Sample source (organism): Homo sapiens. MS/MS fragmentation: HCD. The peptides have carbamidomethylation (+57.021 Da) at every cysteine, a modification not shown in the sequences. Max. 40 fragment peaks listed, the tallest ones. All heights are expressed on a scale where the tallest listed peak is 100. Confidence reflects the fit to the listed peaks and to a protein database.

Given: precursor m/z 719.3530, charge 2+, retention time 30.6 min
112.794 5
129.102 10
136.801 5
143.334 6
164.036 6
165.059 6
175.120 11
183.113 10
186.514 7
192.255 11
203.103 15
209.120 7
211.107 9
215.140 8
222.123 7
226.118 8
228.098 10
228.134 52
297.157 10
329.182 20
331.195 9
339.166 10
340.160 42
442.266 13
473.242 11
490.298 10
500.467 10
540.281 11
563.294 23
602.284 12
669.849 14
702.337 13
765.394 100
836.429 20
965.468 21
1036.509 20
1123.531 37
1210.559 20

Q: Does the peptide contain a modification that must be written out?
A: No modification to report.

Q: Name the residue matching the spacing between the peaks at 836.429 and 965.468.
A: The gap is 129.039, which matches glutamate (E), residue mass 129.043.

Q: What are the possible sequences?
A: LNSSAEAPQSLHPS
Conf.: 0.99

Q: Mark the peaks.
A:
- 203.103: y2
- 211.107: b2-NH3
- 226.118: PQ internal
- 228.134: b2
- 297.157: b3-H2O
- 329.182: QSL internal
- 340.160: y3
- 473.242: b5
- 540.281: y5
- 563.294: PQSLH internal
- 602.284: b6
- 765.394: y7
- 836.429: y8
- 965.468: y9
- 1036.509: y10
- 1123.531: y11
- 1210.559: y12